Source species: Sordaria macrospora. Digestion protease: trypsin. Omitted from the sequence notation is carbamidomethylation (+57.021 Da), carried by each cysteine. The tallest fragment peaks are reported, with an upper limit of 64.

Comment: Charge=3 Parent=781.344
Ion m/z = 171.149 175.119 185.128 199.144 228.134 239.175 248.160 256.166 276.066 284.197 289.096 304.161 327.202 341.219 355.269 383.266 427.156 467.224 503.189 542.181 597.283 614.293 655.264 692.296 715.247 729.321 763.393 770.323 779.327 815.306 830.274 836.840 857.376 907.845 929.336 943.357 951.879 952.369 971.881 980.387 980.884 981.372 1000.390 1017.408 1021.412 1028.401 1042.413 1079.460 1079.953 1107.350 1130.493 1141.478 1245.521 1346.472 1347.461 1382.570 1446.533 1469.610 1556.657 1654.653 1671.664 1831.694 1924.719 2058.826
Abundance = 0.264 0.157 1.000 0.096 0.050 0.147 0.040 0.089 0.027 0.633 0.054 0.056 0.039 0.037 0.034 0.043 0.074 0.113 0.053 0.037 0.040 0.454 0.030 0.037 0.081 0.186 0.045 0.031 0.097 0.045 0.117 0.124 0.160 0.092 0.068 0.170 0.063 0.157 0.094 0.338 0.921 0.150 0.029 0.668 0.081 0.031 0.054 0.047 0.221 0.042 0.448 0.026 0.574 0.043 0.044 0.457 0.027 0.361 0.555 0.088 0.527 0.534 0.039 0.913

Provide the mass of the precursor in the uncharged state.
The m/z less the proton mass (1.00728), all multiplied by 3, is 2341.010 Da.

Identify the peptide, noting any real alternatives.
#1 AIVVGACN[+0.9840]SSHDICQDFYER	0.90

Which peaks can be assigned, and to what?
185.128 is b2 | 2058.826 is y17 | 1017.408 is y7 | 284.197 is b3 | 1245.521 is y9 | 1831.694 is y14 | 1671.664 is y13 | 1382.570 is y10 | 614.293 is y4 | 1130.493 is y8 | 1469.610 is y11 | 980.387 is y16++ | 171.149 is internal-VV-CO | 729.321 is y5 | 943.357 is y15-NH3++ | 857.376 is y6 | 175.119 is y1 | 467.224 is y3 | 199.144 is internal-VV | 907.845 is y14-NH3++ | 256.166 is internal-VVG | 1654.653 is y13-NH3 | 1021.412 is y17-NH3++ | 427.156 is internal-N[+0.9840]SSH | 951.879 is y15++ | 304.161 is y2 | 289.096 is internal-CQ | 228.134 is internal-VGA | 1079.460 is y18++ | 383.266 is b4 | 327.202 is internal-VVGA | 355.269 is a4 | 1000.390 is y7-NH3 | 276.066 is internal-CN[+0.9840]

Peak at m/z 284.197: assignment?
You are looking at b3 at m/z 284.197, which corresponds to the first 3 residues (AIV), charge 1+.